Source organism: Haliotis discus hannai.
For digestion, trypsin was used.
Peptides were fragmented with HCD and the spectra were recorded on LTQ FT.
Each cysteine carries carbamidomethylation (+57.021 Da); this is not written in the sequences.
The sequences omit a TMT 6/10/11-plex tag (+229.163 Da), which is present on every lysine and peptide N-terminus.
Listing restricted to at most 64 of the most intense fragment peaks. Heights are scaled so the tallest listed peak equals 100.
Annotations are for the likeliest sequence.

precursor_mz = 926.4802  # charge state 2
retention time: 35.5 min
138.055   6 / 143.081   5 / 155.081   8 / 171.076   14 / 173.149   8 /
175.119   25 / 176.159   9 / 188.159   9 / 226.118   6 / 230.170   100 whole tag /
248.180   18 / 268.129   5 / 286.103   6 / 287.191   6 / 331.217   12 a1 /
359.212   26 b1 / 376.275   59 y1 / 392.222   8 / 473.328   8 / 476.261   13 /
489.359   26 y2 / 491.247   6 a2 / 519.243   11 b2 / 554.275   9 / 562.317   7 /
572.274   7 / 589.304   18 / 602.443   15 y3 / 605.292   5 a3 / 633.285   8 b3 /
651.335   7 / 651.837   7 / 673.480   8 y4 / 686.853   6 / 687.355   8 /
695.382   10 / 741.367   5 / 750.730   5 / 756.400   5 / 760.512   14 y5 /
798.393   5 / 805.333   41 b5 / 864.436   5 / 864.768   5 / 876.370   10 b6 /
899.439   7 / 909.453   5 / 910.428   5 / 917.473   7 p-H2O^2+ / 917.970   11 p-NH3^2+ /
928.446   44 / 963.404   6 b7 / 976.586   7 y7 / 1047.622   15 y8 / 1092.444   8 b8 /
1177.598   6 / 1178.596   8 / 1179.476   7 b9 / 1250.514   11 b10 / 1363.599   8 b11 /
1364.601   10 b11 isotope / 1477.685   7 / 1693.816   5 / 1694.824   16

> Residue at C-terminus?
Lysine, K.

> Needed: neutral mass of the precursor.
That works out to 1850.946 Da: (m/z − 1.00728) × 2.

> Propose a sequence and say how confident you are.
1. ECNGDASESALLK (prob. 0.99)

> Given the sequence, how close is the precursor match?
The theoretical value, m/z 926.4798, yields a relative error of +0.5 ppm.

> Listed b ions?
b1, b2, b3, b5, b6, b7, b8, b9, b10 and b11.